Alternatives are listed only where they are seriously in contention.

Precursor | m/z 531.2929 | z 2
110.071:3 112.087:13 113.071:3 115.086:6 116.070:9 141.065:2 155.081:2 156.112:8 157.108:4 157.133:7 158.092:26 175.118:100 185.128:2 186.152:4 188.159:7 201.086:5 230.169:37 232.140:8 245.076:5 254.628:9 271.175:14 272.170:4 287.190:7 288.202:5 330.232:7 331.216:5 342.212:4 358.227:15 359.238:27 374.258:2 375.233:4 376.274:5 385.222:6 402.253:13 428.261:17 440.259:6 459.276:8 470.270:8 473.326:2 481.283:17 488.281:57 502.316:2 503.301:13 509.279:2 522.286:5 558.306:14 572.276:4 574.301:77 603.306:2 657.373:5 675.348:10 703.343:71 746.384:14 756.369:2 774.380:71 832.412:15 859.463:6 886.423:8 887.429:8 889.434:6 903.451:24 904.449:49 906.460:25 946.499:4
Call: [TMT6plex]-GATDEAIR - 0.99
Modified residues: a TMT 6/10/11-plex tag on the N-terminus
Formula: C41[13C]4H77N12[15N]O16
Cleavages seen: 7 of 7
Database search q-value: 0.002
Order taken from the database: none
Identified fragments: 112.087 (imm(R-17)), 157.108 (y1-18), 157.133 (internal AI-28), 158.092 (y1-17), 175.118 (y1), 185.128 (internal AI), 201.086 (internal EA), 230.169 (cleaved tag), 245.076 (internal DE), 271.175 (y2-17), 287.190 (b1), 288.202 (y2), 330.232 (a2), 342.212 (y3-17), 358.227 (b2), 359.238 (y3), 459.276 (b3), 470.270 (y4-18), 488.281 (y4), 522.286 (parent-18^2), 574.301 (b4), 603.306 (y5), 675.348 (a5), 703.343 (b5), 746.384 (a6), 756.369 (b6-18), 774.380 (b6)

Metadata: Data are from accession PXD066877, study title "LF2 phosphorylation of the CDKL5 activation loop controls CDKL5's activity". Organism: Chlamydomonas reinhardtii. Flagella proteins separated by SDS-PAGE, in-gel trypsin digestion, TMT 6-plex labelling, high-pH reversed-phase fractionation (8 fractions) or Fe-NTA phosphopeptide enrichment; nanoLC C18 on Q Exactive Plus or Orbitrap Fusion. Sample conditions: method: TMT 6-plex, Q Exactive Plus. The proteins had been digested by trypsin. Spectra were acquired by HCD fragmentation.